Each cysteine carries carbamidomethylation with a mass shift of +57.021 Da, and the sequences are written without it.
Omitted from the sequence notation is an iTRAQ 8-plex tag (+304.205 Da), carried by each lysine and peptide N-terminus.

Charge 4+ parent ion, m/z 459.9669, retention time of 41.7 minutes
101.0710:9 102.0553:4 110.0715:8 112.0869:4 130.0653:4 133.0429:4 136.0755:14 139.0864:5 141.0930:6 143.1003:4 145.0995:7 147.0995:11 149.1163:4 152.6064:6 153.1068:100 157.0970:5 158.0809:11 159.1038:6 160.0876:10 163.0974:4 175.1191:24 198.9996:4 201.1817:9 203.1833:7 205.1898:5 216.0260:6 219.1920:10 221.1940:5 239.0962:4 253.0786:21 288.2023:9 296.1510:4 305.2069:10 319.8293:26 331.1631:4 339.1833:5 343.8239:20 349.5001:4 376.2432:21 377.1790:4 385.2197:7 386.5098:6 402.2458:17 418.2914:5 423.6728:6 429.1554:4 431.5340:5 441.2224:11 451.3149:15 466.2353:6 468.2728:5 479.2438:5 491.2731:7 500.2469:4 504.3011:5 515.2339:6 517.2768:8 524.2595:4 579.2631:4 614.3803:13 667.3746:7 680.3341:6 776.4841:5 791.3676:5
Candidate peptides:
#1 AQCIVDQYDNIR and a calcium ion in place of two protons (+37.947 Da), position not fixed by the fragments - fairly confident, 90%
Taxon: Penaeus vannamei | Measured neutral mass: 1835.838 Da
Annotated peaks:
- Q immonium, 101.0710
- R-NH3 immonium, 112.0869
- C(cam) immonium, 133.0429
- Y immonium, 136.0755
- y1, 175.1191
- y2, 288.2023
- b1, 376.2432
- y3-NH3, 385.2197
- y3, 402.2458
- y4-NH3, 500.2469
- b2, 504.3011
- y4, 517.2768
- y5, 680.3341
- y6-NH3, 791.3676

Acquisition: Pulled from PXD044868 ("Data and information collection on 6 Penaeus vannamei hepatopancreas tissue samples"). This sample is of Penaeus vannamei origin. Sample conditions: material: hepatopancreas; treatment: white spot syndrome virus infection; time: 12 h post infection. Protease for the digest: trypsin. The mass spectrometer was Q Exactive HF.